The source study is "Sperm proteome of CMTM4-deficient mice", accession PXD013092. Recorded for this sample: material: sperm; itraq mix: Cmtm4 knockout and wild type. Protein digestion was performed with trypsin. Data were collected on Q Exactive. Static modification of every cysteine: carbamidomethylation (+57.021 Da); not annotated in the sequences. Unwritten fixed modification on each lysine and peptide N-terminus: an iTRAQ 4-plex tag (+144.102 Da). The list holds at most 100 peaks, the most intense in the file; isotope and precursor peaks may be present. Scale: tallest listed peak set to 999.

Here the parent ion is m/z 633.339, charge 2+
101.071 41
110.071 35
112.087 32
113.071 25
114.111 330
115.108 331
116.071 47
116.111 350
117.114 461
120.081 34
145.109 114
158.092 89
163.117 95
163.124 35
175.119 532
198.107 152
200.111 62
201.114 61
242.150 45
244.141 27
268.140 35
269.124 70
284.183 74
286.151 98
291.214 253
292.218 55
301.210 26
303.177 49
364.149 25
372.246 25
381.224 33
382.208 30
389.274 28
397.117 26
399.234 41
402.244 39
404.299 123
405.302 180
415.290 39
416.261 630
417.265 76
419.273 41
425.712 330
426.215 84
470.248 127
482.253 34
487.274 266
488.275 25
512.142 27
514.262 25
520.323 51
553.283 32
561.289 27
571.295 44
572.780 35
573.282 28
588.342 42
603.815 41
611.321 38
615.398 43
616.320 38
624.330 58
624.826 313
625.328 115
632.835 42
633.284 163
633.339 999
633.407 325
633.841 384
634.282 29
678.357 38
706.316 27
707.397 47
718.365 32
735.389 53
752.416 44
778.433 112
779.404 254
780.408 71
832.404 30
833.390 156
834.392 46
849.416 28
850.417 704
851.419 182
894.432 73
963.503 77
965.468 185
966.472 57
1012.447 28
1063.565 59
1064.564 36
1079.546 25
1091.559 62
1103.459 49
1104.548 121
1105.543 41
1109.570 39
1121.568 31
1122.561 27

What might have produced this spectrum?
RADTFDLQR
Reliability: confident, 99%

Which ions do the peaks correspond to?
175.119 y1, 303.177 y2, 416.261 y3, 678.357 y5, 779.404 y6, 894.432 y7, 965.468 y8, 301.210 b1, 372.246 b2, 487.274 b3, 735.389 b5, 850.417 b6, 425.712 b6^2+, 963.503 b7, 482.253 b7^2+, 1091.559 b8, 158.092 y1-NH3, 286.151 y2-NH3, 399.234 y3-NH3, 514.262 y4-NH3, 470.248 b3-NH3, 571.295 b4-NH3, 718.365 b5-NH3, 832.404 b6-H2O, 833.390 b6-NH3, 707.397 a5, 1063.565 a8, 624.330 parent-H2O^2+, 624.826 parent-NH3^2+, 633.339 parent^2+, 242.150 internal-LQ, 364.149 internal-DTF, 101.071 immonium Q, 112.087 immonium R-NH3, 120.081 immonium F, 145.109 whole tag, 114.111 tag reporter, 115.108 tag reporter, 116.111 tag reporter, 117.114 tag reporter, 417.265 y3 isotope, 426.215 b6^2+ isotope, 488.275 b3 isotope, 625.328 parent-NH3^2+ isotope, 633.841 parent^2+ isotope, 780.408 y6 isotope, 834.392 b6-NH3 isotope, 851.419 b6 isotope, 966.472 y8 isotope, 1064.564 a8 isotope